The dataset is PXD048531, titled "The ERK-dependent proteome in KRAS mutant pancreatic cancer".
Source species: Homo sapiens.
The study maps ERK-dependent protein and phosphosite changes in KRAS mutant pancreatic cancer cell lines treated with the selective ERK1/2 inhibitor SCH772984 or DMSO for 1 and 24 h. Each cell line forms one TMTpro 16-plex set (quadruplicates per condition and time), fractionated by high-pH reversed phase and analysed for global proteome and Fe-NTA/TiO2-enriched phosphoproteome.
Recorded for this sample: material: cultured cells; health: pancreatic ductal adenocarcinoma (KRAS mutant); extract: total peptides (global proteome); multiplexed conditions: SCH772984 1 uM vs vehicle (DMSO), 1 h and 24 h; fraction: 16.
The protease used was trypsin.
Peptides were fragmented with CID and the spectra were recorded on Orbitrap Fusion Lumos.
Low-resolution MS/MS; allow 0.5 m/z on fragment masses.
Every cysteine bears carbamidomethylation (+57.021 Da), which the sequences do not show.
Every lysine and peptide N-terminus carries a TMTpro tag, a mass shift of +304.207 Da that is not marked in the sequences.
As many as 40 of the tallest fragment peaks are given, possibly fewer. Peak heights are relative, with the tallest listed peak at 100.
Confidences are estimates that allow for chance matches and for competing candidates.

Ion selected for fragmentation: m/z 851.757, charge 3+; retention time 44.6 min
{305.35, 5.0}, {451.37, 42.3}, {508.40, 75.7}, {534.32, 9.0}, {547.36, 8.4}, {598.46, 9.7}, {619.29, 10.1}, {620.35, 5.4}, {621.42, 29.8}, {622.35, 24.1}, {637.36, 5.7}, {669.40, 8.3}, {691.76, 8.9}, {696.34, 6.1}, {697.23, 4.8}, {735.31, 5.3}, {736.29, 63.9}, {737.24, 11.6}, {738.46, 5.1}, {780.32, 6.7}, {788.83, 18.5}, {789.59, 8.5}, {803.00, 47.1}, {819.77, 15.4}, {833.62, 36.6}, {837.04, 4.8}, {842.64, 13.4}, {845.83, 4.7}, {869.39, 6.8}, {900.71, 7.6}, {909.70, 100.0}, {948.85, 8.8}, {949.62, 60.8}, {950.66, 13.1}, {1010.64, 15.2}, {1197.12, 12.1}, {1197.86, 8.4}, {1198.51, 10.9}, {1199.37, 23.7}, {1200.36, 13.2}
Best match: NDSDPTYGQQGHPNTWK
How sure: 0.99
Runners-up: none in contention
Mods: only the fixed ones | Molecular formula: C99[13C]14H167N27[15N]4O36 | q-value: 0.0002 | Species: Homo sapiens | Precursor neutral mass: 2552.249 Da
Ions assigned: 451.37 -> y1, 637.36 -> y2, 949.62 -> y5, 909.70 -> y13^2, 1010.64 -> y15^2, 534.32 -> b2, 621.42 -> b3, 736.29 -> b4, 833.62 -> b5, 803.00 -> b12^2, 900.71 -> y13-18^2, 842.64 -> b13-18^2, 845.83 -> parent-18^3, 737.24 -> b4+i, 950.66 -> y5+i